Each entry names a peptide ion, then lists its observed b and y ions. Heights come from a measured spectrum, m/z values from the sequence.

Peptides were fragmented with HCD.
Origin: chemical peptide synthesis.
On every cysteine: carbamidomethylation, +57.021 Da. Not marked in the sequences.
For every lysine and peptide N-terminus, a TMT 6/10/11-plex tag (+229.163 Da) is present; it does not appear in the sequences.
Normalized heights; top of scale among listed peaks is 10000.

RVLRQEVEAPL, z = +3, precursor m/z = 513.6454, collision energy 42
BEGIN PEAKS
{193.639, 100} b1++
{229.155, 7300} y2
{300.192, 100} y3
{377.766, 600} b4++
{386.271, 400} b1
{441.795, 500} b5++
{506.317, 3601} b6++
{555.851, 1500} b7++
{620.372, 10000} b8++
{655.891, 1000} b9++
END PEAKS

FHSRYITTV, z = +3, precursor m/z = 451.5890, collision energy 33
BEGIN PEAKS
{110.071, 1482} imm. H
{118.086, 7778} y1
{219.134, 4629} y2
{257.652, 741} b2++
{301.168, 185} b3++
{377.239, 1852} b1
{379.219, 5557} b4++
{460.751, 5557} b5++
{514.298, 741} b2
{517.293, 9629} b6++
{567.817, 10000} b7++
{596.329, 5928} y5
{601.330, 741} b3
{618.340, 5000} b8++
END PEAKS

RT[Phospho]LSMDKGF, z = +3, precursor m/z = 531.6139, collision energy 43
BEGIN PEAKS
{166.086, 4500} y1
{193.639, 6699} b1++
{223.108, 2600} y2
{284.146, 7202} b2++
{386.271, 1700} b1
{507.238, 800} b6++
{580.366, 10000} y3
{680.369, 1500} b3
{695.393, 6201} y4
{826.433, 2700} y5
{913.465, 2100} y6
{1026.549, 1801} y7
END PEAKS

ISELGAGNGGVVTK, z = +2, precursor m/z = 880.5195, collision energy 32
BEGIN PEAKS
{343.254, 7700} b1
{376.276, 6899} y1
{430.286, 3101} b2
{477.323, 8198} y2
{559.329, 10000} b3
{576.392, 5801} y3
{601.359, 100} y11++
{672.413, 5498} b4
{675.460, 1100} y4
{729.434, 4199} b5
{732.482, 1500} y5
{789.503, 3201} y6
{800.472, 3601} b6
{857.493, 1801} b7
{903.546, 1600} y7
{960.568, 3999} y8
{971.536, 2000} b8
{1028.557, 1000} b9
{1031.605, 1700} y9
{1085.579, 2200} b10
{1088.626, 5298} y10
{1184.647, 2900} b11
{1201.710, 2200} y11
{1283.716, 1899} b12
{1330.753, 900} y12
{1384.763, 1000} b13
{1417.785, 3401} y13
END PEAKS

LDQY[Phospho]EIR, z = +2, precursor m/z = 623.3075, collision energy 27
BEGIN PEAKS
{175.119, 4199} y1
{288.203, 10000} y2
{343.254, 1500} b1
{458.281, 5400} b2
{586.340, 800} b3
{788.334, 3000} y5
{829.369, 800} b4
{903.361, 1500} y6
{958.412, 8198} b5
{1071.496, 2700} b6
END PEAKS

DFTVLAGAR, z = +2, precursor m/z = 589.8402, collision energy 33
BEGIN PEAKS
{175.119, 10000} y1
{246.156, 400} y2
{303.178, 900} y3
{345.197, 7002} b1
{374.215, 1300} y4
{487.299, 1400} y5
{492.266, 1600} b2
{586.367, 1400} y6
{593.313, 3601} b3
{687.415, 1600} y7
{692.382, 5898} b4
{805.466, 3899} b5
{834.483, 4099} y8
{876.503, 2100} b6
{933.524, 1899} b7
{1004.561, 1100} b8
END PEAKS

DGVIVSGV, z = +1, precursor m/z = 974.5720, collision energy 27
BEGIN PEAKS
{262.140, 100} y3
{345.197, 1899} b1
{402.219, 700} b2
{474.292, 100} y5
{501.287, 6299} b3
{614.371, 9600} b4
{713.440, 10000} b5
{800.472, 4099} b6
{857.493, 1400} b7
END PEAKS

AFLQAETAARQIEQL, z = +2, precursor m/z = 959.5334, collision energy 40
BEGIN PEAKS
{132.102, 300} y1
{260.160, 200} y2
{301.207, 10000} b1
{448.276, 7100} b2
{464.764, 300} y8++
{515.288, 100} y9++
{561.360, 3000} b3
{644.864, 400} b10++
{689.418, 2700} b4
{708.893, 200} b11++
{760.456, 1200} b5
{765.435, 100} b12++
{786.447, 200} y6
{829.957, 100} b13++
{857.484, 200} y7
{889.498, 1100} b6
{928.521, 400} y8
{990.546, 600} b7
{1029.569, 700} y9
{1061.583, 400} b8
{1132.620, 400} b9
{1158.611, 300} y10
{1229.648, 600} y11
{1357.707, 500} y12
{1470.791, 300} y13
{1617.859, 100} y14
END PEAKS

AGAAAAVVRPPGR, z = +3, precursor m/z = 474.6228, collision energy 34
BEGIN PEAKS
{175.119, 4700} y1
{213.627, 1000} y4++
{232.140, 400} y2
{291.677, 300} y5++
{301.207, 900} b1
{329.193, 1300} y3
{341.211, 500} y6++
{358.229, 900} b2
{390.746, 400} y7++
{426.246, 10000} y4
{429.266, 3401} b3
{461.783, 500} y9++
{497.301, 1000} y10++
{498.811, 2100} b9++
{500.303, 6699} b4
{532.820, 500} y11++
{561.331, 2700} y12++
{571.340, 8599} b5
{582.347, 400} y5
{624.375, 1899} b12++
{642.377, 9399} b6
{681.415, 500} y6
{741.446, 2900} b7
{780.484, 400} y7
{840.514, 800} b8
{851.521, 700} y8
{922.558, 600} y9
{993.595, 400} y10
{1064.632, 200} y11
{1121.654, 200} y12
END PEAKS